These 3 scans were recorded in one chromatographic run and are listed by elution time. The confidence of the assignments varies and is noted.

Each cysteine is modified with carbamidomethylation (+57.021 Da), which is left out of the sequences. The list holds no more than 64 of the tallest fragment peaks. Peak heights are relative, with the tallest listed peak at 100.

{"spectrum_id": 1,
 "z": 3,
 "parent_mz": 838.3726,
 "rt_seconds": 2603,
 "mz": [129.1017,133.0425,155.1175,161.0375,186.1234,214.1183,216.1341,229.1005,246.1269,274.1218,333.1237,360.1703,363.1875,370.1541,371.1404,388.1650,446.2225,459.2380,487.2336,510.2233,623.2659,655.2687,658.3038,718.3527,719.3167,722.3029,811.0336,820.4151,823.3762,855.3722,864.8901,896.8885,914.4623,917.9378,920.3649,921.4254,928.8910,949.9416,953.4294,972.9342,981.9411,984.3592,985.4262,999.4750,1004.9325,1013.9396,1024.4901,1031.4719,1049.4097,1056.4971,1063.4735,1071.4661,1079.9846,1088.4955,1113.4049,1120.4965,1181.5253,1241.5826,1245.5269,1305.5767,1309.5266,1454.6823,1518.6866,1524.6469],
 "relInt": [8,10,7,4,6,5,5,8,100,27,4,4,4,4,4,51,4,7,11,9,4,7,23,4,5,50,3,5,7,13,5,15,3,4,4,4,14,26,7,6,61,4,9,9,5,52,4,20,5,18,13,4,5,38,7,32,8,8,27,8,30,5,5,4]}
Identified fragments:
ion	m/z
a(2)	246.1269
y(18)-CH4SO 2+	981.9411
y(18) 2+	1013.9396
b(3)	388.1650
y(20)-CH4SO 2+	1088.4955
y(20) 2+	1120.4965
y(11)	1309.5266
b(2)	274.1218
y(19)-CH4SO 2+	1031.4719
y(16)-CH4SO 2+	896.8885
y(16) 2+	928.8910
y(15) 2+	855.3722
y(19) 2+	1063.4735
b(4)	487.2336
a(1)	133.0425
y(17) 2+	985.4262
y(1)-H2O	129.1017
y(17)-CH4SO 2+	953.4294
y(9)	1113.4049
y(11) 2+	655.2687
a(4)	459.2380
int. NV-CO	186.1234
y(18)-H2O 2+	1004.9325
int. NV	214.1183
int. SK	216.1341
y(12) 2+	719.3167
y(13)	1524.6469
b(3)-H2O	370.1541
b(3)-NH3	371.1404
y(3)	363.1875
y(8)	984.3592
int. M[Oxidation]GQ	333.1237
a(3)	360.1703
Candidate: CINVGLM[Oxidation]GQSKPVEM[Dioxidation]DPDMSEK
Reliability: 0.50
Other contenders: CINVGLM[Oxidation]GQSKPVEMDPDM[Dioxidation]SEK [0.40]

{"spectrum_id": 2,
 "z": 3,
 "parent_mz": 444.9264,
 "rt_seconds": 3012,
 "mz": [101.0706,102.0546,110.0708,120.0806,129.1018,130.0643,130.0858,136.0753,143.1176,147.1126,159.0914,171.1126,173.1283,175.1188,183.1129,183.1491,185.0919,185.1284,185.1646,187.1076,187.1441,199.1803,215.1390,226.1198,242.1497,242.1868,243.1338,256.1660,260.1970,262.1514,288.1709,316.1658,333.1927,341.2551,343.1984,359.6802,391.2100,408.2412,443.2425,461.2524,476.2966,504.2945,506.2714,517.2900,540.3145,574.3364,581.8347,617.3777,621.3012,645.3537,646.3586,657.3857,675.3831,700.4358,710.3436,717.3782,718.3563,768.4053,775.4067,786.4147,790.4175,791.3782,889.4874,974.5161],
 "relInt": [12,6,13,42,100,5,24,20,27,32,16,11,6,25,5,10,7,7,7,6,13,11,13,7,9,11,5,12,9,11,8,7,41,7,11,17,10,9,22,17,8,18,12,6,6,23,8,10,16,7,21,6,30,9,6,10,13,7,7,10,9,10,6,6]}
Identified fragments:
ion	m/z
y(1)-H2O	129.1018
y(2)	333.1927
y(1)	147.1126
y(5)	675.3831
y(1)-NH3	130.0858
y(4)	574.3364
y(3)-H2O	443.2425
y(3)	461.2524
immonium W	159.0914
b(5)-H2O 2+	256.1660
immonium Q	101.0706
b(2)	242.1868
int. QTL	343.1984
y(6)-NH3	786.4147
y(2)-NH3	316.1658
b(3)	341.2551
Candidate: LKVSTQTLQWK as its M+1 isotope
Reliability: 0.90
Molecular formula: C61H102N16O17
Calculated mass: 1330.7609 Da
Bond coverage: 7 of 10

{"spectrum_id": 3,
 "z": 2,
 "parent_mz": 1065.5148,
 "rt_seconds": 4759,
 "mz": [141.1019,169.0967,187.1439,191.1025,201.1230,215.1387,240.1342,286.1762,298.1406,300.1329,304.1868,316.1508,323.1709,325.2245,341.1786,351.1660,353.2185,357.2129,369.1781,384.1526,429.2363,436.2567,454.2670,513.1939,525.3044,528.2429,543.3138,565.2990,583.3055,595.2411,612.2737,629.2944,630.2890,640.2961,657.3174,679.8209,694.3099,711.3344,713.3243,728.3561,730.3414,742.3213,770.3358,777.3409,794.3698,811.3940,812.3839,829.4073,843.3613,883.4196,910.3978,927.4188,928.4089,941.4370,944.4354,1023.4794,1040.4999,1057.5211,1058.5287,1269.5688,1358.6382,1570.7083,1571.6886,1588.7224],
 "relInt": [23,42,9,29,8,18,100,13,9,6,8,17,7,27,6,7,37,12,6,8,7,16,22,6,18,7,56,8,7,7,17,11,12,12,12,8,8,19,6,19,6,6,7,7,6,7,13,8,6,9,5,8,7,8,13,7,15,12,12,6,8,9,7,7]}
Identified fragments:
ion	m/z
int. PAA	240.1342
y(6)	543.3138
int. PAAL	353.2185
y(2)	191.1025
int. PAALT	454.2670
b(7)-NH3	711.3344
b(7)	728.3561
y(6)-H2O	525.3044
b(3)	316.1508
b(10)-NH3	1040.4999
b(9)	944.4354
y(3)-H2O	286.1762
b(8)-NH3	812.3839
b(6)-NH3	640.2961
b(10) isotope	1058.5287
b(6)	657.3174
y(4)-H2O	357.2129
b(10)	1057.5211
b(15)-NH3	1570.7083
b(3)-H2O	298.1406
b(8)	829.4073
b(9)-NH3	927.4188
y(3)	304.1868
b(2)	201.1230
b(8)-H2O	811.3940
b(4)	429.2363
int. NNA	300.1329
int. EPAA	369.1781
b(12)-NH3	1269.5688
Candidate: VTDLNNATDLNN[Deamidated]ATEPAALTA
Reliability: 0.60
Other contenders: VTDLNNATDLN[Deamidated]NATEPAALTA [0.40]

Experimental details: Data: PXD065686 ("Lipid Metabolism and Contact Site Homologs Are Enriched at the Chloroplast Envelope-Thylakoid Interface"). The sample material stems from Lathyrus oleraceus. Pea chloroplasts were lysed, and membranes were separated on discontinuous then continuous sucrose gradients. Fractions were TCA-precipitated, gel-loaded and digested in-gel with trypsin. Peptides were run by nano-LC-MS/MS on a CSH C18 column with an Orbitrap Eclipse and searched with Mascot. The sample: material: chloroplast membrane fraction; extract: sucrose gradient membrane fraction, in-gel tryptic digest. Digestion of the proteins employed trypsin. Instrument = Orbitrap Eclipse.